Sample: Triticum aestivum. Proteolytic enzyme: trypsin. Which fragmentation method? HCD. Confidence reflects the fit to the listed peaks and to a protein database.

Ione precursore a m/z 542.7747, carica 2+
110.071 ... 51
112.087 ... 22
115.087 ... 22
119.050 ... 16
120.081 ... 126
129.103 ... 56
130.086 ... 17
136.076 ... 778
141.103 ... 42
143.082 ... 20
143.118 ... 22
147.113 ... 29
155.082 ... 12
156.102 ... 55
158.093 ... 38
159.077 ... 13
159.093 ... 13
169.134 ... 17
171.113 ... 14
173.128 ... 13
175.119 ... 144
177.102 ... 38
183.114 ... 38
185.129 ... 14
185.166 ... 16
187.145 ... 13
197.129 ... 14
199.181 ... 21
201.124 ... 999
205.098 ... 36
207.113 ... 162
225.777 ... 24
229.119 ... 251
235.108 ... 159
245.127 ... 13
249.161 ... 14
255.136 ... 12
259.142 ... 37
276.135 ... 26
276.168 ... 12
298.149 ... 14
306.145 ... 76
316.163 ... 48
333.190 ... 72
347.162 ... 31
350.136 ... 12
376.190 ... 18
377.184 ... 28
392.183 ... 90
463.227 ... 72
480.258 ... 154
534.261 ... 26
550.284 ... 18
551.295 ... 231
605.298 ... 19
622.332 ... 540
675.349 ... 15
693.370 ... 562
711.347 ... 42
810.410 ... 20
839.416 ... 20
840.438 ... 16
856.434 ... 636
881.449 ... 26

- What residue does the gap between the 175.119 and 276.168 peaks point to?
  Peak-to-peak difference 101.049; matches threonine (T), residue mass 101.048.

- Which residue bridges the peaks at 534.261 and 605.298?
  The spacing comes out at 71.037. That corresponds to alanine (A), residue mass 71.037.

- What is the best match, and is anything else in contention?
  {"DIYAAAFGTR": "confident, 99%"}

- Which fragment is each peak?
  imm(R-NH3) 112.087
internal AA-CO 115.087
imm(F) 120.081
imm(Y) 136.076
internal AA 143.082
y1-NH3 158.093
internal GT 159.077
y1 175.119
internal FG-CO 177.102
a2 201.124
internal FG 205.098
internal YA-CO 207.113
b2 229.119
internal YA 235.108
y2-NH3 259.142
internal AFG 276.135
y2 276.168
internal YAA 306.145
y3-NH3 316.163
y3 333.190
internal YAAA 377.184
b3 392.183
y4 480.258
b5 534.261
y5 551.295
b6 605.298
y6 622.332
y7 693.370
y8 856.434

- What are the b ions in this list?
  b2, b3, b5 and b6.

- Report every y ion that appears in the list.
  y1, y2, y3, y4, y5, y6, y7 and y8.

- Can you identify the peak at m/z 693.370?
  m/z 693.370 represents y7, namely the last 7 residues (AAAFGTR), charge 1+.

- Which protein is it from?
  Uncharacterized protein (LOC123068651, A0A3B6EBS0), residues 549 to 558 (shared; other genes: 9).